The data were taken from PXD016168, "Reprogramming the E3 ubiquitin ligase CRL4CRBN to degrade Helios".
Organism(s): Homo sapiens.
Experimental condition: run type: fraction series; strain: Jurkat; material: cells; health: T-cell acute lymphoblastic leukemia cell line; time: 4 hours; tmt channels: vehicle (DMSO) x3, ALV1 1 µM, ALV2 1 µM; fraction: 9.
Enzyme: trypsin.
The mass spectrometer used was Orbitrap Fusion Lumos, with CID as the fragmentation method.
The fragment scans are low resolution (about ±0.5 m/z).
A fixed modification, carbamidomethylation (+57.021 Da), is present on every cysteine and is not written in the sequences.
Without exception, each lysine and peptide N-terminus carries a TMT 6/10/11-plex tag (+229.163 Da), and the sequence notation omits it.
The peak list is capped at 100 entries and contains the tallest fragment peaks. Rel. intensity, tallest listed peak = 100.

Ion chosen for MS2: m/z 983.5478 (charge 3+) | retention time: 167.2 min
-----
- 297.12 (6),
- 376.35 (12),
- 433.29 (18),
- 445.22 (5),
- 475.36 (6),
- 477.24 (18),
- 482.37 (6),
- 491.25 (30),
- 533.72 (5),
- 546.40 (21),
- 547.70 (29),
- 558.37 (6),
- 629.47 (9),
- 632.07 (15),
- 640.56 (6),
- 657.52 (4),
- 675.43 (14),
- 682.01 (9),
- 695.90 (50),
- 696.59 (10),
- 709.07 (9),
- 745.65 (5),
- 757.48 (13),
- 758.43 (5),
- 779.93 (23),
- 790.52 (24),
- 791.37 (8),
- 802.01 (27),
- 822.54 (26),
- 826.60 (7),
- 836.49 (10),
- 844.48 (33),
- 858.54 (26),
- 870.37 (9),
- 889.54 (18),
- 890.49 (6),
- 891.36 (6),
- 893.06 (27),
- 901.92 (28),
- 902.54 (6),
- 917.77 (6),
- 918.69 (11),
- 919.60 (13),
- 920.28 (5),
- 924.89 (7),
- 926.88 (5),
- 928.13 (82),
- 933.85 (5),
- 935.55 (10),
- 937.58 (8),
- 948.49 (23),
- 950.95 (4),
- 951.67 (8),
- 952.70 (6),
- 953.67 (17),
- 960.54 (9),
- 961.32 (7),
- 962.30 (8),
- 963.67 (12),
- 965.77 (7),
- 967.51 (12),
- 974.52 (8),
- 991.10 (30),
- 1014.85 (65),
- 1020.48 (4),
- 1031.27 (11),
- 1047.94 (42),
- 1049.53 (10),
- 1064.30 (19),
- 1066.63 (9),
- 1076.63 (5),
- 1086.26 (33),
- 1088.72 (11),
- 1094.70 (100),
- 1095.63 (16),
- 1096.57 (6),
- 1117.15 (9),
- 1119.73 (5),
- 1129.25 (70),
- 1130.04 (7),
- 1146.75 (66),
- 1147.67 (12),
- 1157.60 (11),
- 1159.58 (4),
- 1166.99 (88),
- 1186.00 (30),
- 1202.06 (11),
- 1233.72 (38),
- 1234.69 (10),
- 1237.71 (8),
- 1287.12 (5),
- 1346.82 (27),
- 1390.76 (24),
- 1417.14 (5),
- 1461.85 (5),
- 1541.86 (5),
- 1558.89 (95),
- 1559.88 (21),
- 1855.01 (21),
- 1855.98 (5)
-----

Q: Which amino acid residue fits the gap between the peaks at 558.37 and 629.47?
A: The residue mass of alanine (A) is 71.04, which matches the gap of 71.10.

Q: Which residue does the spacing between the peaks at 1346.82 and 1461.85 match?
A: Between the peaks lies a gap of 115.03, matching aspartate (D), for which the residue mass is 115.03.

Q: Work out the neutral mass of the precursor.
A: 2947.622 Da, obtained as 3 × (m/z − 1.00728).

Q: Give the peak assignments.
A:
mz,ion
376.35,y1
475.36,y2
546.40,y3
675.43,y4
822.54,y5
935.55,y6
1049.53,y7
1146.75,y8
1233.72,y9
1346.82,y10
1461.85,y11
1558.89,y12
779.93,y12²⁺
1855.01,y15
928.13,y15²⁺
445.22,b2
558.37,b3
629.47,b4
757.48,b5
844.48,b6
491.25,b7²⁺
1094.70,b8
632.07,b10²⁺
1390.76,b11
695.90,b11²⁺
802.01,b13²⁺
858.54,b14²⁺
901.92,b15²⁺
1064.30,b18²⁺
1202.06,b20²⁺
1237.71,b21²⁺
657.52,y4-H2O
1541.86,y12-NH3
826.60,b6-H2O
1076.63,b8-H2O
893.06,b15-H2O²⁺
1066.63,a8
758.43,b5 isotope
1095.63,b8 isotope
1147.67,y8 isotope
1234.69,y9 isotope
1559.88,y12 isotope
1855.98,y15 isotope

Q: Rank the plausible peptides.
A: QSLAQSHLPAQPDISPNIFEAVK
Chance of being right: 99%
Alternatives: none

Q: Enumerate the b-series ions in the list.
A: b2, b3, b4, b5, b6, b7, b8, b10, b11, b13, b14, b15, b18, b20 and b21.

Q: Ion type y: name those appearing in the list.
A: y1, y2, y3, y4, y5, y6, y7, y8, y9, y10, y11, y12 and y15.

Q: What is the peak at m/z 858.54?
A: The signal at m/z 858.54 is annotated b14²⁺: the first 14 residues (QSLAQSHLPAQPDI), charge 2+.

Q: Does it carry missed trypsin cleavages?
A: Missed cleavages: none.